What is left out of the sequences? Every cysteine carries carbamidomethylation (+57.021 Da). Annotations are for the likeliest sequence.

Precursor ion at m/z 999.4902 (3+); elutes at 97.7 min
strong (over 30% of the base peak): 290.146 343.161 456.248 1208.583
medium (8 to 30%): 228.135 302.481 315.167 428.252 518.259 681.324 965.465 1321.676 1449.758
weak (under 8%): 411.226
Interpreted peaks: 290.146 is y2+ +DR | 518.259 is y4+ +LD | 681.324 is y5+ +Y | 965.465 is y8+ +GQV | 1208.583 is y11+ +GSV | 1321.676 is y12+ +I | 1449.758 is y13+ +K | 228.135 is b2+ +IN | 343.161 is b3+ +D | 456.248 is b4+ +L | 315.167 is a3+ | 428.252 is a4+
Best candidate: INDLIGADVFGSDDDKIGSVGQVYLDDR
Assignment confidence: 90%
Lower-ranked matches: none
Mods: none | Formula: C129H202N34O48 | Calculated monoisotopic mass: 2995.4411 Da | Precursor mass error: +2.6 ppm | Bonds covered: 10 of 27 | Precursor neutral mass: 2995.449 Da

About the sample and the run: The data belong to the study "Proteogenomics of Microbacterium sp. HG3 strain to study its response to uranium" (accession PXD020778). The sample was prepared from Microbacterium sp. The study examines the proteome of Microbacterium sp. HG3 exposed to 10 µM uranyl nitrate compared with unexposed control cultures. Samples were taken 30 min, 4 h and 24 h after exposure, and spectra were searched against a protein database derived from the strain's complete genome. Recorded for this sample: strain: HG3. Proteins were cut into peptides with trypsin. MS/MS acquired on Q Exactive HF.